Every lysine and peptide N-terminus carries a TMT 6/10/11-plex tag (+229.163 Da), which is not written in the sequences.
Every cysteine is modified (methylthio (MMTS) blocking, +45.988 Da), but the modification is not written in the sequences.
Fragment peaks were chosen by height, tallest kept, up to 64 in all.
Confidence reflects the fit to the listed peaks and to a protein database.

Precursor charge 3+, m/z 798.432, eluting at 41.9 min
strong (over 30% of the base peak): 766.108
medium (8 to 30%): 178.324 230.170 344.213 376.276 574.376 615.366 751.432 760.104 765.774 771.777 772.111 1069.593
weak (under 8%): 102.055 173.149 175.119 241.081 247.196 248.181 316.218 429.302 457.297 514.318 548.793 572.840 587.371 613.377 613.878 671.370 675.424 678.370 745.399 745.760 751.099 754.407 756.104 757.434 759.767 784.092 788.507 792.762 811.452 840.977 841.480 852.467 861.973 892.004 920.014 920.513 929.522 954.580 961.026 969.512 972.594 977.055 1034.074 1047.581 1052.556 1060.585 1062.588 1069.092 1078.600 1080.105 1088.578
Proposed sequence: NLGTPTSSTPRPS[+79.9663]ITPTK
Chance of being right: 65%
Not ruled out: NLGTPTSST[+79.9663]PRPSITPTK, 10%; NLGTPTS[+79.9663]STPRPSITPTK, 10%; NLGTPTSS[+79.9663]TPRPSITPTK, 5%
The peaks do not settle the modification site.
Annotation for the leading candidate:
  230.170 tag ion
  316.218 a1
  344.213 b1
  376.276 y1
  429.302 a2
  457.297 b2
  514.318 b3
  574.376 y3
  587.371 a4
  615.366 b4
  671.370 b11^2+
  675.424 y4
  754.407 b13-H3PO4^2+
  765.774 prec-H3PO4^3+
  788.507 y5
  792.762 prec-NH3^3+
  840.977 y14-H3PO4^2+
  841.480 y14-H3PO4^2+ M+1
  920.014 y16-H3PO4^2+
  920.513 y16-H3PO4^2+ M+1
  954.580 y7-H3PO4
  969.512 b8-H2O
  1052.556 y7
  1060.585 a9
  1088.578 b9

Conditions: Sample origin: Mus musculus. The sample: strain: C57BL/6J; material: quadriceps muscle; extract: TiO2 phosphopeptide enrichment (acetyl-lysine flow-through); sex: female; mixed groups: young, aged, aged + Corylin, pooled reference. The digest was prepared with trypsin. MS used: Orbitrap Fusion Lumos.